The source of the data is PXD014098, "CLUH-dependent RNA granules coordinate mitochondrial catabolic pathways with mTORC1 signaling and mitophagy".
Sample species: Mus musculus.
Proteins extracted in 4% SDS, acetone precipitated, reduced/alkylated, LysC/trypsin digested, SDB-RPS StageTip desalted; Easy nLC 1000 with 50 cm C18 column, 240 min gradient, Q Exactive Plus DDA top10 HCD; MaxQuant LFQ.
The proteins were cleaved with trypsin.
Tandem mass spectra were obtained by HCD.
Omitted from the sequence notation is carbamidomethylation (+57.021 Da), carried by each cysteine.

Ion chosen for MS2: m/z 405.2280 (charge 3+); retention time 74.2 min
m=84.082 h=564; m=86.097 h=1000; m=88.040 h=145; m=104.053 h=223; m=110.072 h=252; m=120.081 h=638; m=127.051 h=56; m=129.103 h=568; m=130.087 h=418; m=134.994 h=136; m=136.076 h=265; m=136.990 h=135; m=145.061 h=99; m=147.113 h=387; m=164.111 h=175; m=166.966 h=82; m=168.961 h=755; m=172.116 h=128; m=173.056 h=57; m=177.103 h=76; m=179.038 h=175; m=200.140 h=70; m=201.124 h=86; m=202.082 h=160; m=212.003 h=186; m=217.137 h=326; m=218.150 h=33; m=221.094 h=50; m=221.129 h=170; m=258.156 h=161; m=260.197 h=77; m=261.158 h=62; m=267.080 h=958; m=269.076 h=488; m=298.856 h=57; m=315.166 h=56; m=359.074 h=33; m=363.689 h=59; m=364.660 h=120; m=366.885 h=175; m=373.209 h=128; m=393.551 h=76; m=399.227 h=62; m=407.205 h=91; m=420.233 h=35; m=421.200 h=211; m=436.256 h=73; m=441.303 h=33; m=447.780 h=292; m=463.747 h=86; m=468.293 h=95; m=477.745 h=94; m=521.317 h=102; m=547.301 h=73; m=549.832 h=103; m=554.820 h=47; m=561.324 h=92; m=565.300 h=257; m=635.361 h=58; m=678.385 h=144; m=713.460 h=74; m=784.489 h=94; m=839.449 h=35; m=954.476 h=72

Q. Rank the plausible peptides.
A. DGFHRDLLIK
Certainty: near certain
Other possibilities: none

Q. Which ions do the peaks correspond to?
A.
86.097	imm(L/I)
120.081	imm(F)
129.103	y1-H2O+
84.082	imm(K-NH3)
130.087	y1-NH3+
147.113	y1+
447.780	y7++
110.072	imm(H)
421.200	b7++
366.885	y9+++
88.040	a1+
364.660	b6++
549.832	y9++
521.317	y8++
145.061	a2+
477.745	b8++
260.197	y2+
954.476	b8+
399.227	prec-H2O+++
298.856	y7+++
173.056	b2+